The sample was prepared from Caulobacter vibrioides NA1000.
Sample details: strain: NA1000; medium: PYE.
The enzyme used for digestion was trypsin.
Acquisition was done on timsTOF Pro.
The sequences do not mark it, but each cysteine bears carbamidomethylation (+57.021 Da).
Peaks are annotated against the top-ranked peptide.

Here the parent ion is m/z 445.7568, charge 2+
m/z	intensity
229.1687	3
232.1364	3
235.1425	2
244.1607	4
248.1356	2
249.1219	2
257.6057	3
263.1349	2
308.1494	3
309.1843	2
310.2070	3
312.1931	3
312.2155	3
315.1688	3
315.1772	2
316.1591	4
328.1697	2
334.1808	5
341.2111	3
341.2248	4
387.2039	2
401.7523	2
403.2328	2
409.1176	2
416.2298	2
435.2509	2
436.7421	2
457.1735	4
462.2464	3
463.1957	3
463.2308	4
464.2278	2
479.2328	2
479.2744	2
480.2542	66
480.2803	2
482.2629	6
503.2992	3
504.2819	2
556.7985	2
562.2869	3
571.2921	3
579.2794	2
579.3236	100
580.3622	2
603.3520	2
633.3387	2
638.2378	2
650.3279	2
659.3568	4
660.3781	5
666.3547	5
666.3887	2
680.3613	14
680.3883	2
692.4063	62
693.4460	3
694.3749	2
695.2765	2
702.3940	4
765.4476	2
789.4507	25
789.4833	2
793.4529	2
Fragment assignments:
y2: 232.14
internal FT: 249.12
b3: 312.19
y3-H2O: 315.18
y3-NH3: 316.16
y4-H2O: 462.25
y4-NH3: 463.23
y4: 480.25
y5: 579.32
y6: 692.41
y7: 789.45
Best candidate: TPIVFTGR
Estimated confidence: almost certain
Mods: none | Formula: C41H67N11O11 | Precursor mass error: -3.5 ppm | Share of listed intensity explained: 64% | Cleavages seen: 5 of 7 | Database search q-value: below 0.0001 | Neutral mass: 889.499 Da